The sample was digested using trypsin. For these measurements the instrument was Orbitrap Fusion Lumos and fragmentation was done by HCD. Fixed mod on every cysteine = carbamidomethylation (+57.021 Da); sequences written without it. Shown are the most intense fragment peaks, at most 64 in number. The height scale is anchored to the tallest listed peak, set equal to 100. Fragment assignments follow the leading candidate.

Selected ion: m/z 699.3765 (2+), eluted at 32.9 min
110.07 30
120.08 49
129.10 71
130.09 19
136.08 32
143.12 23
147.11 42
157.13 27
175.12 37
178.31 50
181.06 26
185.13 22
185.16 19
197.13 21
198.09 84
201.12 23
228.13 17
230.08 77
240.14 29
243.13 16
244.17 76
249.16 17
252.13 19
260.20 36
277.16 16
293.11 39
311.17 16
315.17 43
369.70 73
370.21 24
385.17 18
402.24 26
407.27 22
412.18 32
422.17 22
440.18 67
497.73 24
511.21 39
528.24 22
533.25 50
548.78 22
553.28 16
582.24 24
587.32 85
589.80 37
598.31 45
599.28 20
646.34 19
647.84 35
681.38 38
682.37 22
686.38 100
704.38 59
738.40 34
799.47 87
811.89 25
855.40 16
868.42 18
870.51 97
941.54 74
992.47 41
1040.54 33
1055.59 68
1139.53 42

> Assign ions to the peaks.
y1-18 129.10, y1-17 130.09, y1 147.11, int(GGL) 228.13, b3 230.08, y2 244.17, int(LNAA) 370.21, y4 402.24, b5-17 440.18, b6-17 511.21, b6 528.24, y6 587.32, b7 599.28, y7 686.38, y8 799.47, y9 870.51, y10 941.54, y11 1055.59

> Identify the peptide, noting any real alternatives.
* N(deam)GGLNAAIVGQSAPK - good

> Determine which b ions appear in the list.
b3, b6 and b7.

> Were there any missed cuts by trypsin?
There are none.

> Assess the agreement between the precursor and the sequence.
The error is +5.3 ppm relative to the theoretical m/z of 699.3728.